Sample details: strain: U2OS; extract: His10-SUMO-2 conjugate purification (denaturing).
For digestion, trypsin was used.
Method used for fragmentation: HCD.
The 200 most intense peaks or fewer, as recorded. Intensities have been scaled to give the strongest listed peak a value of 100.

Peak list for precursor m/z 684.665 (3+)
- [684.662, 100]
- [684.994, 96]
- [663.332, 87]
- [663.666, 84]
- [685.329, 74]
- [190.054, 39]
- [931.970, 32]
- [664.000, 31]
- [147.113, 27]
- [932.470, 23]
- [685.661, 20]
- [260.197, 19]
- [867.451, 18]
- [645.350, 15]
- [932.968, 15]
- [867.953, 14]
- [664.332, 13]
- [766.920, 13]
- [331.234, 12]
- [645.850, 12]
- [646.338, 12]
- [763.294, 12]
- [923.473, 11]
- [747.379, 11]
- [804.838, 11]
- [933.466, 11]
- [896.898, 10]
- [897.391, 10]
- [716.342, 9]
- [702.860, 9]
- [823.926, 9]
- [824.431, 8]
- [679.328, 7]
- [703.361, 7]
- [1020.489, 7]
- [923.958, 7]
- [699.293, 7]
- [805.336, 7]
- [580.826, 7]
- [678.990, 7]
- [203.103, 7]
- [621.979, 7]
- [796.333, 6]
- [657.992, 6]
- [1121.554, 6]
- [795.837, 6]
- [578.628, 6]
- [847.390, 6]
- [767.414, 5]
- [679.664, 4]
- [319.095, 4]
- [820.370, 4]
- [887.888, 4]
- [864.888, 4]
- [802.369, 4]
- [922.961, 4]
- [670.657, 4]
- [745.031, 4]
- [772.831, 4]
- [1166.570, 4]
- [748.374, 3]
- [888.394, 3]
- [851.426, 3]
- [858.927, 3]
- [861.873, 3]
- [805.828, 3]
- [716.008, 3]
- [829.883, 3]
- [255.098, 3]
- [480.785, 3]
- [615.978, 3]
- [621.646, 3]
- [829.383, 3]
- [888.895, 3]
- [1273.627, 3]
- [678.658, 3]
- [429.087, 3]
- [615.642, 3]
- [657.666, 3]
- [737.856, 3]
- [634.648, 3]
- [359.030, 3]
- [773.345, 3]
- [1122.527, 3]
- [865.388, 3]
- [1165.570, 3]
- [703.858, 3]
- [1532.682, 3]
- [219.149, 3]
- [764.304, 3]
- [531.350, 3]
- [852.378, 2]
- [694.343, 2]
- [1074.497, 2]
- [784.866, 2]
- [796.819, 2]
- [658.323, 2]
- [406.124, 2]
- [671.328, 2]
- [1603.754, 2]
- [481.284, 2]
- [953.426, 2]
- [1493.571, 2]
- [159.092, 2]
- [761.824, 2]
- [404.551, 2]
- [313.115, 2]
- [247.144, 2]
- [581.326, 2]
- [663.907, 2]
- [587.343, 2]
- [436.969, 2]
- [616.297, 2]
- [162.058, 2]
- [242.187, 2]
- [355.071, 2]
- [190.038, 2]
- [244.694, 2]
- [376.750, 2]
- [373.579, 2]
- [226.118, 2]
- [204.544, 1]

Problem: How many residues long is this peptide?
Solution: Its length is 17 residues.

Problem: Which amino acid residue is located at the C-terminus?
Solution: K (lysine).

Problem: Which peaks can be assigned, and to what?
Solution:
ion	m/z
y1	147.113
a1	162.058
b1	190.054
y2-H2O	242.187
b2-CH4SO	255.098
y2	260.197
b2	319.095
y3	331.234
b3	406.124
y8^2	480.785
y8^2 isotope	481.284
y5	531.350
y10^2	580.826
y10^2 isotope	581.326
y16^3	621.646
y16^3 isotope	621.979
y11^2	645.350
y11^2 isotope	645.850
parent-CH4SO^3	663.332
parent-CH4SO^3 isotope	663.666
parent-CH4SO^3 2nd isotope	664.000
parent-CH4SO^3 3rd isotope	664.332
parent-H2O^3	678.658
parent-NH3^3	678.990
parent-NH3^3 isotope	679.328
parent-NH3^3 2nd isotope	679.664
parent^3	684.662
parent^3 isotope	684.994
parent^3 2nd isotope	685.329
parent^3 3rd isotope	685.661
y12-NH3^2	694.343
b6-CH4SO	699.293
y12^2	702.860
y12^2 isotope	703.361
y12^2 2nd isotope	703.858
b6	763.294
y13^2	766.920
b13-H2O^2	795.837
b13-NH3^2	796.333
b13^2	804.838
b13^2 isotope	805.336
y14^2	823.926
y14^2 isotope	824.431
b14-H2O^2	852.378
y15-NH3^2	858.927
y15^2	867.451
y15^2 isotope	867.953
b15-H2O^2	887.888
b15-H2O^2 isotope	888.394
b15-H2O^2 2nd isotope	888.895
b15^2	896.898
y16-H2O^2	922.961
y16-NH3^2	923.473
y16^2	931.970
y16^2 isotope	932.470
y16^2 2nd isotope	932.968
y16^2 3rd isotope	933.466
b16^2	953.426

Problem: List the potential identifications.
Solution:
- [Acetyl]-M[Oxidation]ESNKDEAERC[Carbamidomethyl]ISIALK [firm, 99%]